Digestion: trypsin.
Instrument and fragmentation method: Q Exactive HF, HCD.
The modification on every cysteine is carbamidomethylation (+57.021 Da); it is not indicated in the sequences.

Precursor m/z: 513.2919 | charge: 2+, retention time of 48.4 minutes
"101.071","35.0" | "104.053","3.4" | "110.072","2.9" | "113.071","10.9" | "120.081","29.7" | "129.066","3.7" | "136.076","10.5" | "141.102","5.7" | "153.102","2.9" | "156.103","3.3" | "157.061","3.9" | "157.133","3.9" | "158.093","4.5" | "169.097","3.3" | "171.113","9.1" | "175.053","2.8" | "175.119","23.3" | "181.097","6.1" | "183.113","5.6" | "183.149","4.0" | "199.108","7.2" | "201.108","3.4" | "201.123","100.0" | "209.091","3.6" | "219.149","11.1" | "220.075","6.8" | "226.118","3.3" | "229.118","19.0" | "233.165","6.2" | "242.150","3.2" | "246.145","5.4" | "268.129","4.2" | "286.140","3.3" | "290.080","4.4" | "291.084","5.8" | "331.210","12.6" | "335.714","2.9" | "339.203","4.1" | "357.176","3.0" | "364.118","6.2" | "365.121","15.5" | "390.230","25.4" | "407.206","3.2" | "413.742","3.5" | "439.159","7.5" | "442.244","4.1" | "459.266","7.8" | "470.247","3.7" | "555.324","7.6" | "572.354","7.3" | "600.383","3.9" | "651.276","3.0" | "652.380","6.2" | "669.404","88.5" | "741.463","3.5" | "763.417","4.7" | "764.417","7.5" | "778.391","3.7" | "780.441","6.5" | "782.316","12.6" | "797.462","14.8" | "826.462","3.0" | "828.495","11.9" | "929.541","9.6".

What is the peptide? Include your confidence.
DIQPLQGVR
Probability correct: 0.99
Competing matches: n/a

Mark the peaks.
175.119 y1 +R | 331.210 y3 +GV | 459.266 y4 +Q | 572.354 y5 +L | 669.404 y6 +P | 797.462 y7 +Q | 229.118 b2 +DI | 357.176 b3 +Q | 158.093 y1-17 | 442.244 y4-17 | 555.324 y5-17 | 652.380 y6-17 | 780.441 y7-17 | 201.123 a2 | 226.118 QP internal | 242.150 IQ internal | 339.203 IQP internal | 101.071 Q immonium

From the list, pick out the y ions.
y1, y3, y4, y5, y6 and y7.